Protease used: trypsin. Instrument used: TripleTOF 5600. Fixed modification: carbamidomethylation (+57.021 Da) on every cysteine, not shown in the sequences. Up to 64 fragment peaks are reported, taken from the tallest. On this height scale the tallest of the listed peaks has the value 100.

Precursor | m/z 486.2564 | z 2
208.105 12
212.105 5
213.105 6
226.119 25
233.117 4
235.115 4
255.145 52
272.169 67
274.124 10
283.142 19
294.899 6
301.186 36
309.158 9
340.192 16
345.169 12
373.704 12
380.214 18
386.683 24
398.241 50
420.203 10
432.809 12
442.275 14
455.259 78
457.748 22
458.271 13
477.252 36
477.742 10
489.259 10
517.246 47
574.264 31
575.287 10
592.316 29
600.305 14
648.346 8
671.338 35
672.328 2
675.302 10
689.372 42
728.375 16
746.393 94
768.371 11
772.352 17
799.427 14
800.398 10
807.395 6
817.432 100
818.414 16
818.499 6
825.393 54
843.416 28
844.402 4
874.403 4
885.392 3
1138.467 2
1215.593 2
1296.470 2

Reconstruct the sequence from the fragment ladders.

The precursor at m/z 486.2564, charge 2+, has a neutral mass of 970.498 Da.

From the C-terminus, the y series, with water plus one proton (19.018) as its origin:
y(n) 301.186: +282.168 = unidentified residues
y(n) 398.241: +97.055 = P
y(n) 455.259: +57.018 = G
y(n) 592.316: +137.057 = H
y(n) 689.372: +97.056 = P
y(n) 746.393: +57.021 = G
y(n) 817.432: +71.039 = A
How far from the last y ion to MH+? 154.07 = perhaps G + P (order unknown)

Reading from the N-terminal end, the b series starts at a proton (1.007):
b(n) 226.119: +225.112 = perhaps P + Q (order unknown)
b(n) 283.142: +57.023 = G
b(n) 517.246: +234.104 = perhaps A + Y, or F + S, or H + P (order unknown)
b(n) 574.264: +57.018 = G
b(n) 768.371: +194.107 = a gap consistent with P + P
b(n) 825.393: +57.022 = G
The whole peptide (MH+ - H2O) lies 128.10 above the last b ion, matching K

Across the two ladders, b 768.371 to the complement of y 301.186: 97.04 = P

These steps get as far as {154.07}AGPHGPPGK, leaving the gaps open.

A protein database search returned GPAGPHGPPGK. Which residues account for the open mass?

154.07 = GP (calculated 154.074)
Whole peptide: calculated 970.498 Da, measured 970.498.

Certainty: firm
Peaks accounted for: 301.186 y_3 | 398.241 y_4 | 455.259 y_5 | 592.316 y_6 | 689.372 y_7 | 746.393 y_8 | 373.704 y_8++ | 817.432 y_9 | 457.748 y_10++ | 226.119 b_3 | 283.142 b_4 | 517.246 b_6 | 574.264 b_7 | 671.338 b_8 | 768.371 b_9 | 825.393 b_10 | 575.287 y_6-NH3 | 800.398 y_9-NH3 | 208.105 b_3-H2O | 807.395 b_10-H2O | 255.145 a_4 | 489.259 a_6 | 477.252 precursor-H2O++ | 477.742 precursor-NH3++ | 309.158 int(GPPG)